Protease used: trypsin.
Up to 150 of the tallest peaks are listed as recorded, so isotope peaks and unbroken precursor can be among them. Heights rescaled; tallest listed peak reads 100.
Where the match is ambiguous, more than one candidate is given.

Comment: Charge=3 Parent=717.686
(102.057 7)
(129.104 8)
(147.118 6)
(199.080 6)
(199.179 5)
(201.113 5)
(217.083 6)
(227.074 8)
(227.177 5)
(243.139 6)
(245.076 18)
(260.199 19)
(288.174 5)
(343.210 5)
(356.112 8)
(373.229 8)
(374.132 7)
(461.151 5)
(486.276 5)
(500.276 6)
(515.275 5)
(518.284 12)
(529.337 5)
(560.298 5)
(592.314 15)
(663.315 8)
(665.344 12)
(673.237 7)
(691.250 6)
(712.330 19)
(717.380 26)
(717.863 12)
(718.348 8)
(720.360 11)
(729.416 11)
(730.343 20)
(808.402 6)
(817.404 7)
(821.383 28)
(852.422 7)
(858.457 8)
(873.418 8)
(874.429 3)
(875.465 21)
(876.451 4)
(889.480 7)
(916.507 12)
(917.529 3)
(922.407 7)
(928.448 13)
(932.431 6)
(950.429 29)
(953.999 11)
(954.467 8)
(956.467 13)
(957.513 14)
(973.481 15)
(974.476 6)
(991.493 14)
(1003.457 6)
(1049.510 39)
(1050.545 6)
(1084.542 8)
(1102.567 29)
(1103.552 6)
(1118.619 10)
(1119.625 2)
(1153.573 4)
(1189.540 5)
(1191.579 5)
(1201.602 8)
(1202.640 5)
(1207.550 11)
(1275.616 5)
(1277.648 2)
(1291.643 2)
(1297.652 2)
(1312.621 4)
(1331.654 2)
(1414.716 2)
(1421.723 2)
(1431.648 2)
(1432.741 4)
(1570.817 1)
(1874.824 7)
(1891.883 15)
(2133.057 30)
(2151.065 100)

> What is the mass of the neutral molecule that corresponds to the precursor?
That works out to 2150.036 Da: (m/z − 1.00728) × 3.

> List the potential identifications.
EDESIRPFKVETSDEEIK
How sure: very strong

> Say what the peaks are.
102.057 = a(1), 129.104 = y(1)-18, 217.083 = a(2), 245.076 = b(2), 260.199 = y(2), 356.112 = b(3)-18, 373.229 = int. PFK, 461.151 = b(4), 500.276 = y(4)-18, 518.284 = y(4), 592.314 = b(10)-18^2, 712.330 = b(6)-18, 720.360 = y(6), 730.343 = b(6), 808.402 = b(14)-18^2, 817.404 = b(14)^2, 821.383 = y(7), 873.418 = b(15)-17^2, 889.480 = y(15)^2, 932.431 = y(8)-18, 950.429 = y(8), 953.999 = y(16)^2, 956.467 = b(8)-18, 1049.510 = y(9), 1084.542 = b(9)-18, 1102.567 = b(9), 1201.602 = b(10), 1414.716 = b(12)-17, 1421.723 = y(12), 1874.824 = b(16)-17, 1891.883 = b(16), 2151.065 = parent

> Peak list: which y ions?
y2, y4, y6, y7, y8, y9, y12, y15 and y16.

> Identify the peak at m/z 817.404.
m/z 817.404 is b(14)^2: the first 14 residues (EDESIRPFKVETSD), charge 2+.